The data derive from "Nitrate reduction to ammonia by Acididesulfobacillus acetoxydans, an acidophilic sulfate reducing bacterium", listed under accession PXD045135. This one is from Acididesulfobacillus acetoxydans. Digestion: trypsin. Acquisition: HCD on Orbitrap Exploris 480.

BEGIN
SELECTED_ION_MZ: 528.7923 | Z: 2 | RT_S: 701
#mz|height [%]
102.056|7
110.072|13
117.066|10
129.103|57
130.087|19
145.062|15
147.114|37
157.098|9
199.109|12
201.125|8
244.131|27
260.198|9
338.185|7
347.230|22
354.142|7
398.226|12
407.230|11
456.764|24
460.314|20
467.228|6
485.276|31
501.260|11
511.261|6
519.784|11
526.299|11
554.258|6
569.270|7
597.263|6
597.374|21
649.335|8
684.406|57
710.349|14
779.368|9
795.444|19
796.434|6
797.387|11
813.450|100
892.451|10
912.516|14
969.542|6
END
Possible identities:
1. SGVESHLSLK | confident
Formula: C45H77N13O16 | Theoretical neutral mass: 1055.5611 Da | Error: +8.4 ppm | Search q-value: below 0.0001 | Species: Acididesulfobacillus acetoxydans | Stretches of unproven order: none
Peak identities:
mz,ion
102.056,imm(E)
110.072,imm(H)
117.066,a2
129.103,y1-H2O
130.087,y1-NH3
145.062,b2
147.114,y1
157.098,int GV
201.125,int LS
244.131,b3
260.198,y2
338.185,int SHL
347.230,y3
354.142,int ESH
398.226,y7-H2O++
407.230,y7++
456.764,y8++
460.314,y4
467.228,int ESHL
485.276,y9++
519.784,parent-H2O++
569.270,a6
597.263,b6
597.374,y5
684.406,y6
710.349,b7
779.368,b8-H2O
795.444,y7-H2O
797.387,b8
813.450,y7
892.451,b9-H2O
912.516,y8
969.542,y9